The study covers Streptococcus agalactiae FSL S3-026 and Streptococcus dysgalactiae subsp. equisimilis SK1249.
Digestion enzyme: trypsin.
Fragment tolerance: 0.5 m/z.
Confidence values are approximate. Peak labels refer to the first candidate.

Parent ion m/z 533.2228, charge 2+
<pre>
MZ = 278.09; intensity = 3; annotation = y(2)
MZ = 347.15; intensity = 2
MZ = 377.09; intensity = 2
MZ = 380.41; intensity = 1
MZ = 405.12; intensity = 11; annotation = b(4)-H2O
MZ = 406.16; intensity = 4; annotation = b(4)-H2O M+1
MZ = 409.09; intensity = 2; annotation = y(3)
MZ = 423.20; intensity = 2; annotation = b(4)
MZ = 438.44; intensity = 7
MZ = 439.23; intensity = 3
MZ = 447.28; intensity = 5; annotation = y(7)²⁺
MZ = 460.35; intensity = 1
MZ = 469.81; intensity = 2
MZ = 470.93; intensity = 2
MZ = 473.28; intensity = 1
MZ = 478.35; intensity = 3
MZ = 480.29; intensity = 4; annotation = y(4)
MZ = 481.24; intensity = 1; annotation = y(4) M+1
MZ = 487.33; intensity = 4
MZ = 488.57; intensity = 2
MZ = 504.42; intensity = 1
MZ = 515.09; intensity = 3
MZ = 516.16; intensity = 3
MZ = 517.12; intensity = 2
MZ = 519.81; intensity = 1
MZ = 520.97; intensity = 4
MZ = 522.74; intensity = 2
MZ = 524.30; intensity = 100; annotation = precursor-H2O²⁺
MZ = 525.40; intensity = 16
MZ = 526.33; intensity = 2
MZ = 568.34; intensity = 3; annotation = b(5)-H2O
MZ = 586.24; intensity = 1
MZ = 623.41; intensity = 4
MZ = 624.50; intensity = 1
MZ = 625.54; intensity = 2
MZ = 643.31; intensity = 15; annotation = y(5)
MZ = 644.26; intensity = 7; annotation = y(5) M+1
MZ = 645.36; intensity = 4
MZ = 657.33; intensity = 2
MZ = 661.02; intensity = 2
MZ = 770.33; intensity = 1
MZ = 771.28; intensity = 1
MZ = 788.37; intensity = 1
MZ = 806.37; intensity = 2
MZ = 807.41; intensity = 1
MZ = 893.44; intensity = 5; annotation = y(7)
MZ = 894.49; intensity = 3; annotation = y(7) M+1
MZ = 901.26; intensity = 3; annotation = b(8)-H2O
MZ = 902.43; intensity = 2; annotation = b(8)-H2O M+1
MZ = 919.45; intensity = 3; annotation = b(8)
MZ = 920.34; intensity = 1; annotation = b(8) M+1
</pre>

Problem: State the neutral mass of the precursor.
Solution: The value is 1064.431 Da, the product of (m/z − 1.00728) and 2.

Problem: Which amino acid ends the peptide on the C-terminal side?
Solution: Lysine (K).

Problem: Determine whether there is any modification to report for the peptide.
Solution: Negative.

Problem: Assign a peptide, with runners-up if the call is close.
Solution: GDSYYAMMK - firm